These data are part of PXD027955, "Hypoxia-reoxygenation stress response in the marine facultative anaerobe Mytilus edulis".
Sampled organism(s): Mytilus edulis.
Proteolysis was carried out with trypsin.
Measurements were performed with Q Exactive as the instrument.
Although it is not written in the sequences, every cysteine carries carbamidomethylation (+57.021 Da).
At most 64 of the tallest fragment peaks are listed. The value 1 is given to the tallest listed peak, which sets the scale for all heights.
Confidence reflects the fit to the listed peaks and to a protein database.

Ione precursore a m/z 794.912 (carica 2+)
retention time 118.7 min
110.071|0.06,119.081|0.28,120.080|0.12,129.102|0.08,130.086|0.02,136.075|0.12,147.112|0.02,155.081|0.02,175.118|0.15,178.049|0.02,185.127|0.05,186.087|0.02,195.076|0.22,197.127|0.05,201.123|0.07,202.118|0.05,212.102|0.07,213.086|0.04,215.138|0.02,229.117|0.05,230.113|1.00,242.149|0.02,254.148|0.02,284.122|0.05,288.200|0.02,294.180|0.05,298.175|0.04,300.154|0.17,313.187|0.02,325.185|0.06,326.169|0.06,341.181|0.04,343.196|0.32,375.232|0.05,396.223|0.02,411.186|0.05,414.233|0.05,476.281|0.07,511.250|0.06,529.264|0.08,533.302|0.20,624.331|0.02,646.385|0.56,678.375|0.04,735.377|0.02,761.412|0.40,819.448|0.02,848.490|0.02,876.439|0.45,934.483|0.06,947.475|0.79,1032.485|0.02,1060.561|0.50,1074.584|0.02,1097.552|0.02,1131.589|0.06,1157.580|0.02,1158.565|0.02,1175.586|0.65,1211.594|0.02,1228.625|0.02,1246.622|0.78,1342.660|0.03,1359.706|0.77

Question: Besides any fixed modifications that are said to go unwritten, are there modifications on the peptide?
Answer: Yes, list deamidation on N5.

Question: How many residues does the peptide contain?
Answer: 15 amino acid residues.

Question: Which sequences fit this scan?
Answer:
1. TQLAN[Deamidated]LADDIGTSIR (confidence 0.99)

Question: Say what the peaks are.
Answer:
m/z 230.11: b2
m/z 947.48: y9
m/z 1246.62: y12
m/z 1359.71: y13
m/z 1175.59: y11
m/z 646.39: y6
m/z 1060.56: y10
m/z 876.44: y8
m/z 761.41: y7
m/z 343.20: b3
m/z 533.30: y5
m/z 300.15: int LAN[Deamidated]
m/z 175.12: y1
m/z 529.26: b5
m/z 212.10: b2-18
m/z 201.12: int SI
m/z 476.28: y4
m/z 325.19: b3-18
m/z 326.17: b3-17
m/z 511.25: b5-18
m/z 185.13: int LA
m/z 414.23: b4
m/z 375.23: y3
m/z 202.12: a2
m/z 229.12: int N[Deamidated]L
m/z 213.09: b2-17
m/z 288.20: y2
m/z 735.38: y14-18(2+)
m/z 242.15: int QL
m/z 624.33: b6-18
m/z 396.22: b4-18
m/z 1158.57: y11-17
m/z 1157.58: y11-18
m/z 313.19: int QLA

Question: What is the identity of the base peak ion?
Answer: The peak at m/z 230.113 is assigned to b2, which represents the first 2 residues (TQ), charge 1+.

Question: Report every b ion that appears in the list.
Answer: b2, b3, b4 and b5.